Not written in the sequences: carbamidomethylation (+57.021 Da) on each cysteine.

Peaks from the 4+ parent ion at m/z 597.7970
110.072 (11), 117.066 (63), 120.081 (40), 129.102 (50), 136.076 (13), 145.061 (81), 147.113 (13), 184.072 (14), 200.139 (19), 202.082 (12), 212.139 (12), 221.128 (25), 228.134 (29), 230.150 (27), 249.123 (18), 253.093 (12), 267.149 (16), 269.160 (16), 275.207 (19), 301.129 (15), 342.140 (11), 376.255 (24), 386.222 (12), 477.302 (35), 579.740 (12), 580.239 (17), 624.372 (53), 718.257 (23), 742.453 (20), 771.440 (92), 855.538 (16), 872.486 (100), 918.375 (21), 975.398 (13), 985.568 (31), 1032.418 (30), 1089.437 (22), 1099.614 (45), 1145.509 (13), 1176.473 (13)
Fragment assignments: 147.113 = y(1), 275.207 = y(2), 376.255 = y(3), 477.302 = y(4), 624.372 = y(5), 771.440 = y(6), 386.222 = y(6) 2+, 872.486 = y(7), 985.568 = y(8), 1099.614 = y(9), 145.061 = b(2), 202.082 = b(3), 1176.473 = b(12), 129.102 = y(1)-H2O, 230.150 = y(4)-H2O 2+, 184.072 = b(3)-H2O, 342.140 = b(5)-H2O, 579.740 = b(12)-H2O 2+, 117.066 = a(2), 200.139 = int(NI-CO), 221.128 = int(TF-CO), 228.134 = int(NI), 249.123 = int(TF), 253.093 = int(HD), 301.129 = int(YH), 110.072 = imm. H, 120.081 = imm. F, 136.076 = imm. Y, 580.239 = b(12)-H2O 2+ iso1
Possible identities:
- SGGGTVYHDMGNINLTFFTTKK, 0.99
PTMs: none; Calculated monoisotopic mass: 2387.1580 Da; Matched intensity: 82%; Bond coverage: 12 of 21; Protein match: Lipoyl amidotransferase LIPT1, mitochondrial (LIPT1, Q9Y234); Order not shown by the fragments: S1-G2, G4-N12

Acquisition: Origin (species): Homo sapiens. The digestion used trypsin. Fragmentation was done with HCD.